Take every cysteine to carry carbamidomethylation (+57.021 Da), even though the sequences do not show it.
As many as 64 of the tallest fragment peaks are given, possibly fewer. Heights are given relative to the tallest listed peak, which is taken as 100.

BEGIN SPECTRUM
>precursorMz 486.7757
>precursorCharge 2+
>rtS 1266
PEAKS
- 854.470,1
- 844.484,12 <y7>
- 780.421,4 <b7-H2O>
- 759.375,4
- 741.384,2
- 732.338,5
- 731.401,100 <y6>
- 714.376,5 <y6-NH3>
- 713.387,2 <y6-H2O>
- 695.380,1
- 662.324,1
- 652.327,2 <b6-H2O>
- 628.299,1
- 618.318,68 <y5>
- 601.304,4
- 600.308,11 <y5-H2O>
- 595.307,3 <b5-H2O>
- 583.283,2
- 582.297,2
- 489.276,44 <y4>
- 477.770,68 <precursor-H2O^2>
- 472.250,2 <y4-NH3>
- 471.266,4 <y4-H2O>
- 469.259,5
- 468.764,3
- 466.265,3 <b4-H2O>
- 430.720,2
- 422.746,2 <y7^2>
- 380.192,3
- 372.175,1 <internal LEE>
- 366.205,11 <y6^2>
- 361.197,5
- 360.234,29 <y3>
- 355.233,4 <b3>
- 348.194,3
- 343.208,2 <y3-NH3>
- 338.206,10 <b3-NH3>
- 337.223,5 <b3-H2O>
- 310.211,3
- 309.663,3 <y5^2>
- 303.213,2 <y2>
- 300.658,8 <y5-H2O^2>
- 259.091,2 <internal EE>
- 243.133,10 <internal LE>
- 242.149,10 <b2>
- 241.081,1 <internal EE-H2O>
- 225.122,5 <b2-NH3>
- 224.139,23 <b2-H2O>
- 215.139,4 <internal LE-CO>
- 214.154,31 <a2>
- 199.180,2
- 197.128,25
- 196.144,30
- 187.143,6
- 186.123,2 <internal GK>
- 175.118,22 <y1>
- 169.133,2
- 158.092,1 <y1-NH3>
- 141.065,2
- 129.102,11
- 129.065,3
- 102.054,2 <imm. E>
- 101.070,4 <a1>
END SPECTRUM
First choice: QLLEEGKR
Match probability: 99%
Modifications: none
Elemental formula: C41H73N13O14
Mass error: -3.2 ppm
Share of listed intensity explained: 80%
Bond coverage: 7 of 7
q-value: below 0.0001
Taxon: Flavobacterium johnsoniae
Observed mass: 971.537 Da
Residues whose order the peaks leave open: none

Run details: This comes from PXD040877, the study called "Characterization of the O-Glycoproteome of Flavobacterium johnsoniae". Biological source: Flavobacterium johnsoniae UW101. The sample: strain: UW101; extract: SDS-PAGE gel bands, trypsin digest. Proteolysis was carried out with trypsin. Data acquired on Orbitrap Fusion Lumos.